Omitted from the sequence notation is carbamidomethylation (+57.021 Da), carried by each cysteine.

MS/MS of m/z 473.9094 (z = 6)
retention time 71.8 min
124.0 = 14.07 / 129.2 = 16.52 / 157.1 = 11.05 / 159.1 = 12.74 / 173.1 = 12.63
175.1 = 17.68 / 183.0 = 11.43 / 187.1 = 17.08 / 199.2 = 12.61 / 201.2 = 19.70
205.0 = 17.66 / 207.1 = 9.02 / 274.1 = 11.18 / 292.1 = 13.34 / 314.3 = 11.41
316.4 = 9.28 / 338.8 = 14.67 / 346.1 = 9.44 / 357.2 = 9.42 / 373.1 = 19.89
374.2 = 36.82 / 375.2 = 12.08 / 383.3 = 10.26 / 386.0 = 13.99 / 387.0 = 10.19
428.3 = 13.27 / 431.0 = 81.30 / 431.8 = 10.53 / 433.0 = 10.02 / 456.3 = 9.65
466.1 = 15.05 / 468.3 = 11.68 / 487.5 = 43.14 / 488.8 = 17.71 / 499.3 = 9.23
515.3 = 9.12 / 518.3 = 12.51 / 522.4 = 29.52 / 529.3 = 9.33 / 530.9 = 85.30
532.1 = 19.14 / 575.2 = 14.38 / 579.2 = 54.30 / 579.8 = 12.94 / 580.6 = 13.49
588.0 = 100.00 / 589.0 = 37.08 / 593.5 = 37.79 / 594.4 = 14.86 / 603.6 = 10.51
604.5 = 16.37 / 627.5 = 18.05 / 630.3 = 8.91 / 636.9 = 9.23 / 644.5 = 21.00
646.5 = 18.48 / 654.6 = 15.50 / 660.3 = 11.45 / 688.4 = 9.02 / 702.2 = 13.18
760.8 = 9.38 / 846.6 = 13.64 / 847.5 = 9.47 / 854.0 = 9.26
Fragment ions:
| m/z | ion |
|---|---|
| 175.1 | y1 |
| 205.0 | b2 |
| 274.1 | b3-18 |
| 292.1 | b3 |
| 373.1 | b4-18 |
| 374.2 | y6^2 |
| 431.0 | y7^2 |
| 468.3 | y3 |
| 487.5 | y8^2 |
| 530.9 | y9^2 |
| 588.0 | y10^2 |
| 688.4 | b7-18 or y18^3 |
Candidate sequences:
1. GM[+15.9949]SVSDLADKLSTDDLNSLIAHAHRR (confident, 99%)
Modified residues: oxidation on M2; Chemical formula: C117H196N38O42S; Mass error: +1.3 ppm; Explained intensity: 37%; Cleavages seen: 9 of 25; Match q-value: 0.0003; Measured neutral mass: 2837.413 Da

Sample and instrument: The proteins had been digested by trypsin. Spectrometer: Orbitrap Eclipse. Fragment masses are of low resolution, good to about 0.5 m/z.